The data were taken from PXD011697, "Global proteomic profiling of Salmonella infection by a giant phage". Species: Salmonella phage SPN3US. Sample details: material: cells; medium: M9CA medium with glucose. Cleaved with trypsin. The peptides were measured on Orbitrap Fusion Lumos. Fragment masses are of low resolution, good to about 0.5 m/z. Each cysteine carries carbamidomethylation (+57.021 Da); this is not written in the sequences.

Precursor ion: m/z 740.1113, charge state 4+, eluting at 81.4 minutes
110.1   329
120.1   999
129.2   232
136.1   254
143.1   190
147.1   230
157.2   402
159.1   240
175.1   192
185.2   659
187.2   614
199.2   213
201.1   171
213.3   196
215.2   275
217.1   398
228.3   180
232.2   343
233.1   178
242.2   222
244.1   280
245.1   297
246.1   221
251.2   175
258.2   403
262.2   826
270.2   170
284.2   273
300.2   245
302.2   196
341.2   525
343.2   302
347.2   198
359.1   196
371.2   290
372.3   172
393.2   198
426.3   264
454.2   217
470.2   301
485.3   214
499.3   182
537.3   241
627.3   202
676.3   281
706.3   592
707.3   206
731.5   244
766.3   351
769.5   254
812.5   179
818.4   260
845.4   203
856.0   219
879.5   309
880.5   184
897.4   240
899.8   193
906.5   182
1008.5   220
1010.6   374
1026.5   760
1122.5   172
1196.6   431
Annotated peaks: 175.1 [y1], 232.2 [y2], 347.2 [y3], 706.3 [y6], 906.5 [y8], 1122.5 [y10], 766.3 [y14^2], 818.4 [y25^3], 856.0 [y26^3], 899.8 [y27^3], 262.2 [b2], 393.2 [b3], 1026.5 [b21^2], 157.2 [y1-H2O], 215.2 [y2-NH3], 244.1 [b2-H2O], 245.1 [b2-NH3], 110.1 [imm H], 120.1 [imm F], 707.3 [y6 13C]
Candidate: FNMLASTGHGAGGLLLTGHTDTVPFDDGR (high)
Mods: none
Molecular formula: C128H197N37O42S
Share of listed intensity explained: 38%
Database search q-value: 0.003
Observed mass: 2956.416 Da